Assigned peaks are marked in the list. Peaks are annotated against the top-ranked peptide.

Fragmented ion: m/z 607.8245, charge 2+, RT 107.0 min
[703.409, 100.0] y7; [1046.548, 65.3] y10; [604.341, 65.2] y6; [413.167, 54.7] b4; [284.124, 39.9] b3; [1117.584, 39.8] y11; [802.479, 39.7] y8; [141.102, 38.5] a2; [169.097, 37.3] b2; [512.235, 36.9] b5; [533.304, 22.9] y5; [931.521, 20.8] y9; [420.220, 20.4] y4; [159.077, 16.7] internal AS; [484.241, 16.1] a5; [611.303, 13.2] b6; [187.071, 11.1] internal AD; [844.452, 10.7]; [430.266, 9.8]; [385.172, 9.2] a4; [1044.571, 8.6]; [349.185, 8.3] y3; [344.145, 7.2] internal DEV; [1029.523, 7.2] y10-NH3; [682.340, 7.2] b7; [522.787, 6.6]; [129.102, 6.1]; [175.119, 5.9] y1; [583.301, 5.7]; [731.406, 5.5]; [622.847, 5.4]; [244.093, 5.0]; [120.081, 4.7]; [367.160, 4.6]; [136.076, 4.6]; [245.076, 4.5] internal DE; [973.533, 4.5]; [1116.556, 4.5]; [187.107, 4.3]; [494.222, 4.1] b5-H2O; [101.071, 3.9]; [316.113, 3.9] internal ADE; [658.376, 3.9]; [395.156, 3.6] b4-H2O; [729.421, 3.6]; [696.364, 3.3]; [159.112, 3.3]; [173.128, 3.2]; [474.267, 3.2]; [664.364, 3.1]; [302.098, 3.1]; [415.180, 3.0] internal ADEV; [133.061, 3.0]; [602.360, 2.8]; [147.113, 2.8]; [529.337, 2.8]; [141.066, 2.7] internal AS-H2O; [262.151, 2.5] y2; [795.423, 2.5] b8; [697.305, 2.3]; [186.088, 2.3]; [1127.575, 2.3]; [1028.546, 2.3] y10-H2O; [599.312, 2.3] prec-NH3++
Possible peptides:
* PADEVVALASSR [0.99]
Formula: C51H87N15O19
Mass error: +3.4 ppm
Share of listed intensity explained: 84%
Bond coverage: 11 of 11
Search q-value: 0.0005
Precursor neutral mass: 1213.634 Da
Peptide ends: one end was not made by the enzyme
Residues the ladder does not order: none

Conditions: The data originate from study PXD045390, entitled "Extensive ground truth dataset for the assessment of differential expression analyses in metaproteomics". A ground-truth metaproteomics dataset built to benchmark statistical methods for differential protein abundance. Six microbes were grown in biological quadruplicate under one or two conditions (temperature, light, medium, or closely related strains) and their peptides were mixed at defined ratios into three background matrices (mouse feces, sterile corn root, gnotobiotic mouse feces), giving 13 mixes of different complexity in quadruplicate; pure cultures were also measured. Protein digestion was performed with trypsin. Peptides were fragmented with HCD and the spectra were recorded on Orbitrap Exploris 480.